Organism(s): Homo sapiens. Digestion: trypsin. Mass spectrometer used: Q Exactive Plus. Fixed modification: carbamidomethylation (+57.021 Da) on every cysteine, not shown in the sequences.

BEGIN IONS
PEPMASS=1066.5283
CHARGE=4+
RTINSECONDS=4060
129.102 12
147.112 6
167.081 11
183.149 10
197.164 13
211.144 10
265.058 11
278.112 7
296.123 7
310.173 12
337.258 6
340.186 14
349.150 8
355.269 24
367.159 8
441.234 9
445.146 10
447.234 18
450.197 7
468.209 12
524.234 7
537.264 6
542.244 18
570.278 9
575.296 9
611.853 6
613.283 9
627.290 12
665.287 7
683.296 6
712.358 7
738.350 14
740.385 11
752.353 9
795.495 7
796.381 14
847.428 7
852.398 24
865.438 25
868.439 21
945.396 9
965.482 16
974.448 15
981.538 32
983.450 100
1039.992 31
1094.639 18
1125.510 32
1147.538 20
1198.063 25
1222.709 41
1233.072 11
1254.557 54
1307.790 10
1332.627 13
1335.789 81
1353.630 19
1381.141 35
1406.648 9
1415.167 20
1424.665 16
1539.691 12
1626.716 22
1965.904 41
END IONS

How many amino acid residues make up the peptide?
Number of residues: 37.

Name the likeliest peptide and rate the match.
KIIPTLEEGLQLPS[+79.9663]PTATSQLPLESDAVECLNYQHYK
Est. probability: 0.98
Competing matches: none

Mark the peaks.
129.102 is y(1)-H2O, 147.112 is y(1), 183.149 is int. IP-CO, 211.144 is int. IP, 265.058 is int. PS[+79.9663], 278.112 is int. NY, 310.173 is y(2), 337.258 is b(3)-H2O, 340.186 is int. PLE, 355.269 is b(3), 441.234 is int. PTLE, 447.234 is y(3), 542.244 is int. PLESD, 570.278 is int. PTLEE, 575.296 is y(4), 611.853 is b(11) 2+, 613.283 is int. PLESDA, 738.350 is y(5), 795.495 is b(7), 852.398 is y(6), 965.482 is y(7), 974.448 is y(16)-H2O 2+, 983.450 is y(16) 2+, 1039.992 is y(17) 2+, 1094.639 is b(10), 1125.510 is y(8), 1147.538 is y(19) 2+, 1198.063 is y(20) 2+, 1222.709 is b(11), 1254.557 is y(9), 1307.790 is a(12), 1332.627 is y(23) 2+, 1335.789 is b(12), 1353.630 is y(10), 1406.648 is y(11)-H2O, 1424.665 is y(11), 1539.691 is y(12), 1626.716 is y(13), 1965.904 is y(16)